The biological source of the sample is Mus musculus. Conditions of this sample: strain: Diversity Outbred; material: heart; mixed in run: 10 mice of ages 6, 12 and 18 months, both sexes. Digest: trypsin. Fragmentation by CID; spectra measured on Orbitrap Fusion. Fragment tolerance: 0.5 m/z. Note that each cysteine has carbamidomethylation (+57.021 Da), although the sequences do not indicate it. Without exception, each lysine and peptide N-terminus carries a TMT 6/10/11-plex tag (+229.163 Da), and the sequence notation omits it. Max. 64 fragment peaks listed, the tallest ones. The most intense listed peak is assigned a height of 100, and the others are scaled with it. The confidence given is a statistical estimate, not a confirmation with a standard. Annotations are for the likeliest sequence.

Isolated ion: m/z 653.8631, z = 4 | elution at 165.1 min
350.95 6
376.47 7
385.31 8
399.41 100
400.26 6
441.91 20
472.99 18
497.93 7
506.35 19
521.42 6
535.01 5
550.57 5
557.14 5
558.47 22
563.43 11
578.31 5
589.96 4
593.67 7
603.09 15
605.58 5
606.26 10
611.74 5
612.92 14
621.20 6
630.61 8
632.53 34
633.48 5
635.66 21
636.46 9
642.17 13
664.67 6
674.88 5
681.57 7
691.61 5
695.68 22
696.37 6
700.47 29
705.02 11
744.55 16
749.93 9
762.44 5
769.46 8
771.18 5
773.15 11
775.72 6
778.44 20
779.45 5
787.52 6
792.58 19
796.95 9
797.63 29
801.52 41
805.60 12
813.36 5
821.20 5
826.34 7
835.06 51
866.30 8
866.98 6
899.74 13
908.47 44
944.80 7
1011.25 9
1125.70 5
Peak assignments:
y1 +K	376.47
y4 +PNI	700.47
y5 +P	797.63
y5²⁺	399.41
y6 +F	944.80
y6²⁺	472.99
y11²⁺	744.55
y12²⁺ +G	773.15
y13²⁺ +G	801.52
y14²⁺ +E	866.30
b3 +CPA	558.47
b5 +PN	769.46
b6²⁺ +L	441.91
b9 +EGG	1125.70
b12²⁺ +PSV	705.02
b13²⁺ +F	778.44
b14²⁺ +I	835.06
b15²⁺ +F	908.47
y13-H2O²⁺	792.58
b15-H2O²⁺	899.74
y8²⁺ or b10-H2O²⁺	603.09
Best match: CPAPNLEGGPSVFIFPPNIK
Est. probability: 99%
Could also be: -
Chemical formula: C116[13C]8H192N26[15N]2O31S; Theoretical neutral mass: 2611.4238 Da; Precursor error: -0.2 ppm; Matched intensity: 57%; Neutral mass: 2611.423 Da